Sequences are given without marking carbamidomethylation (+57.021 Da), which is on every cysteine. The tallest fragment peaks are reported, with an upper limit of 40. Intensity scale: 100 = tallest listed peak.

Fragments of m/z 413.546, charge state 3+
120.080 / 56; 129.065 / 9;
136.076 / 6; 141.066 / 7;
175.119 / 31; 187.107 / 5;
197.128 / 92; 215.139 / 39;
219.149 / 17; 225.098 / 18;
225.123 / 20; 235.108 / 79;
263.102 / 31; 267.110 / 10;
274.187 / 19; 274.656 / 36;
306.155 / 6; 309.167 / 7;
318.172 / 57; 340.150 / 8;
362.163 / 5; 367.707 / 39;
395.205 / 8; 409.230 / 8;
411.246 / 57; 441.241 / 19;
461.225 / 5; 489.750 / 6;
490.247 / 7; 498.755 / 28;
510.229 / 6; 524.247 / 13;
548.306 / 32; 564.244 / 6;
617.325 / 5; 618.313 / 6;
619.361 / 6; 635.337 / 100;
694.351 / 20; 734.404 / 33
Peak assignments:
y1 +R: 175.119
y2 +V: 274.187
y3 +H: 411.246
y4 +H: 548.306
y4²⁺: 274.656
y5 +S: 635.337
y5²⁺: 318.172
y6 +V: 734.404
y6²⁺: 367.707
y7²⁺ +F: 441.241
y8²⁺ +D: 498.755
y5-H2O: 617.325
y5-NH3: 618.313
y5-H2O²⁺: 309.167
y8-H2O²⁺: 489.750
b2-H2O: 225.123
b3-H2O: 340.150
a2: 215.139
int. VS: 187.107
int. SH: 225.098
int. DF-CO: 235.108
int. DF: 263.102
int. VSHH: 461.225
imm(F): 120.080
y8-H2O²⁺ iso1: 490.247
Leading candidate: ELDFVSHHVR (very strong)
PTMs: none
Calculated monoisotopic mass: 1237.6204 Da
Intensity explained: 77%
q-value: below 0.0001
Organism: Homo sapiens
Observed mass: 1237.616 Da

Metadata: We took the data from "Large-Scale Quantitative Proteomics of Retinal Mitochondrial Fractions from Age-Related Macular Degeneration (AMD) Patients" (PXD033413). Taxonomy: Homo sapiens. Sample conditions: material: retinal pigment epithelium, organelle-enriched fraction; clinical group: no AMD (Minnesota Grading System stage 1). Digest: trypsin. Measured on Orbitrap Fusion Lumos.